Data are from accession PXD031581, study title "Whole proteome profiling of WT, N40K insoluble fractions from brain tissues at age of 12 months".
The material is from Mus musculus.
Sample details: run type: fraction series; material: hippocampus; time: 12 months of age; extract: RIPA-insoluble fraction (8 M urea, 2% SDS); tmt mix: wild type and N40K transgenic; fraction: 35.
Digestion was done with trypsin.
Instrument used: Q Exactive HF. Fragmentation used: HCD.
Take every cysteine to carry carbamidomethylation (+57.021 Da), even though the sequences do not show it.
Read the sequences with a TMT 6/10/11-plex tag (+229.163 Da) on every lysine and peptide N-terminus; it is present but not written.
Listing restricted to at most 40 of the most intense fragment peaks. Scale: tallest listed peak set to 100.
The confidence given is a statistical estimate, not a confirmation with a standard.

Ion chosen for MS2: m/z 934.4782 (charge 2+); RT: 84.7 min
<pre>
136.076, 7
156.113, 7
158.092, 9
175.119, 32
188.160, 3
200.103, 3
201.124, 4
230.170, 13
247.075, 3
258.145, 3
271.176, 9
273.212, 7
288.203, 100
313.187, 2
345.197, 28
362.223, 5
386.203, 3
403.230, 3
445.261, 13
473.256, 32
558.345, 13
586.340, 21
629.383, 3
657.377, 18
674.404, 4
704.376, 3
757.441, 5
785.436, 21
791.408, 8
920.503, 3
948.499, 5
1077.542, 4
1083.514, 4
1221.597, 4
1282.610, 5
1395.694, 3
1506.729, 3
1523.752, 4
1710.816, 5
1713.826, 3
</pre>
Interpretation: DQLAQYESGLMDLR (99%)
Elemental formula: C77[13C]4H131N20[15N]O27S
Intensity explained: 91%
Bonds covered: 12 of 13
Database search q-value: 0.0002
Precursor neutral mass: 1866.942 Da
Stretches of unproven order: L10-M11
Annotation:
m/z 136.076: imm(Y)
m/z 158.092: y1-NH3
m/z 175.119: y1
m/z 200.103: int. AQ
m/z 230.170: cleaved tag
m/z 247.075: int. MD
m/z 258.145: int. SGL
m/z 271.176: y2-NH3
m/z 288.203: y2
m/z 313.187: int. QLA
m/z 345.197: b1
m/z 386.203: y3-NH3
m/z 403.230: y3
m/z 445.261: a2
m/z 473.256: b2
m/z 558.345: a3
m/z 586.340: b3
m/z 629.383: a4
m/z 657.377: b4
m/z 704.376: y6
m/z 757.441: a5
m/z 785.436: b5
m/z 791.408: y7
m/z 920.503: a6
m/z 948.499: b6
m/z 1077.542: b7
m/z 1083.514: y9
m/z 1221.597: b9
m/z 1282.610: y11
m/z 1395.694: y12
m/z 1506.729: y13-NH3
m/z 1523.752: y13